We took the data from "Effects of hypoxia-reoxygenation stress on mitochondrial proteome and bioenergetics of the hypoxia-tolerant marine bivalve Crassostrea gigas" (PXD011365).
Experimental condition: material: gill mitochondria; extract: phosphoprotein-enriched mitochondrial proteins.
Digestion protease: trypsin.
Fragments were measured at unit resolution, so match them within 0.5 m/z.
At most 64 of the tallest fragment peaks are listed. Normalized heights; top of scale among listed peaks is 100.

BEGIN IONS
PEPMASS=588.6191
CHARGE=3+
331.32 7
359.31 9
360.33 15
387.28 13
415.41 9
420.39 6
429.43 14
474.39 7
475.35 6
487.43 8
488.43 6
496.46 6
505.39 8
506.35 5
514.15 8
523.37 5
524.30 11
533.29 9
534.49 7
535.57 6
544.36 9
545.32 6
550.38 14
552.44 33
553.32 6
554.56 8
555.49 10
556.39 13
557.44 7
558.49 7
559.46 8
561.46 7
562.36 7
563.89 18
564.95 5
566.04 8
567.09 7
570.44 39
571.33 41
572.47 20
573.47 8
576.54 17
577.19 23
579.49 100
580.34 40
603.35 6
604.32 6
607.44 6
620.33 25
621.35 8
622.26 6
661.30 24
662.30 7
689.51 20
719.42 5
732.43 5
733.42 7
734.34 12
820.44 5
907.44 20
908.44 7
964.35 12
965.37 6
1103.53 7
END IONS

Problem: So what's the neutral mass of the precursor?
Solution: Result 1762.835 Da; calc: (m/z − 1.00728) × 3.

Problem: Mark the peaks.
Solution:
mz,ion
331.32,b5²⁺
360.33,y7²⁺
387.28,b3
429.43,b7²⁺
523.37,b9²⁺
524.30,b4
533.29,y5
550.38,y15³⁺
552.44,y11²⁺
563.89,b10-H2O²⁺
620.33,y6
621.35,y6 iso1
661.30,b5
662.30,b5 iso1
689.51,y13²⁺
719.42,y7
820.44,y8
907.44,y9
908.44,y9 iso1
1103.53,y11

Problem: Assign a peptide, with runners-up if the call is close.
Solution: DRDHHPVSTVSGVSDR
How sure: 0.99
Lower-ranked matches: nothing close

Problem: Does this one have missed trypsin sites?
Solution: 1; cleavage was missed after R2.

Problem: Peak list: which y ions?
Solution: y5, y6, y7, y8, y9, y11, y13 and y15.

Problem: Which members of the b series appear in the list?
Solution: b3, b4, b5, b7 and b9.